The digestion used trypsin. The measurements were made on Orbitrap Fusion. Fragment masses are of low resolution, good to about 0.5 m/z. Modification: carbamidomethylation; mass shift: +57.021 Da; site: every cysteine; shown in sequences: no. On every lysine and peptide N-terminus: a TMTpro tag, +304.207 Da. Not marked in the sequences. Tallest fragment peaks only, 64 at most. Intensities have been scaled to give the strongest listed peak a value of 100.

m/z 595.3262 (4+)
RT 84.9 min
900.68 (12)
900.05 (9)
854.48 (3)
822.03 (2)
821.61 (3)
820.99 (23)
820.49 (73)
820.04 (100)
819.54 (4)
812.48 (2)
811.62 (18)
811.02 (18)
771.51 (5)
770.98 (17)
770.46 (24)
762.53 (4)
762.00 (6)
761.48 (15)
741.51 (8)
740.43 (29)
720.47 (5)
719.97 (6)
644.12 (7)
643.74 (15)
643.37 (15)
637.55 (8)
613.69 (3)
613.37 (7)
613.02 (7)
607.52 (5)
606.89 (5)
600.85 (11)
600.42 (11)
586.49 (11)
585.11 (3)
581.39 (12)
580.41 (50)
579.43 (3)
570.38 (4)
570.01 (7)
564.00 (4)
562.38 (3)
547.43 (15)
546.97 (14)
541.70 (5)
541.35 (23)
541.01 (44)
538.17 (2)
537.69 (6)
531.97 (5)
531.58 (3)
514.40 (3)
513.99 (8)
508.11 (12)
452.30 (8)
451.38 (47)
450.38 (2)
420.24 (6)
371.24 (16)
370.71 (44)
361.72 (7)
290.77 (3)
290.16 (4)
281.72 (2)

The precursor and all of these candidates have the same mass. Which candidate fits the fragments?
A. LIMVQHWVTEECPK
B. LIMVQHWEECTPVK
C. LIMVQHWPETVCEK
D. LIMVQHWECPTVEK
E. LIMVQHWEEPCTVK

Option C: LIMVQHWPETVCEK. Count the b and y ions that match: 6 for A, 5 for B, 14 for C, 8 for D and 6 for E.

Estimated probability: 0.99
Annotated peaks: 451.38 (y1) | 580.41 (y2) | 740.43 (y3) | 370.71 (y3++) | 761.48 (b4) | 513.99 (b6++) | 606.89 (b7++) | 719.97 (b9++) | 770.46 (b10++) | 820.04 (b11++) | 900.05 (b12++) | 562.38 (y2-H2O) | 811.02 (b11-H2O++) | 452.30 (y1 isotope) | 581.39 (y2 isotope) | 741.51 (y3 isotope)